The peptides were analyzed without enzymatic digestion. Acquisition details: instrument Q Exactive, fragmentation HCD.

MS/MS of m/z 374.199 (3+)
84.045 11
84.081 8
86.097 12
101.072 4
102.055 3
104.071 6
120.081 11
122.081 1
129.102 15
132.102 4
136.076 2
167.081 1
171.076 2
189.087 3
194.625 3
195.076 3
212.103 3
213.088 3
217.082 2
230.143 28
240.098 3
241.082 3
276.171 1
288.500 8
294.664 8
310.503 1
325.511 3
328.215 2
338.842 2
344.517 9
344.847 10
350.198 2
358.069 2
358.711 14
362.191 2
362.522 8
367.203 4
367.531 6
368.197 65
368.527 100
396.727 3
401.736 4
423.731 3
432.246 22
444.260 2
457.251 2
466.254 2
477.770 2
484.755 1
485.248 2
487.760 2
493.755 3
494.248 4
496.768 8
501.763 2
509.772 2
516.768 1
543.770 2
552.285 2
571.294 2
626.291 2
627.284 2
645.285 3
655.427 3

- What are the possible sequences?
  {"QEFKEGRRA": "firm"}

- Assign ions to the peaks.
  imm(E-H2O) 84.05 | imm(K-NH3) 84.08 | a1 101.07 | imm(E) 102.06 | imm(F) 120.08 | y4++ 230.14 | b2-H2O 240.10 | b2-NH3 241.08 | int(FK) 276.17 | y7+++ 288.50 | y5++ 294.66 | y6-NH3++ 350.20 | y6++ 358.71 | p-H2O+++ 368.20 | p-NH3+++ 368.53 | y7-NH3++ 423.73 | y7++ 432.25 | y8-H2O++ 487.76 | y8++ 496.77 | y5-NH3 571.29 | b5-NH3 645.29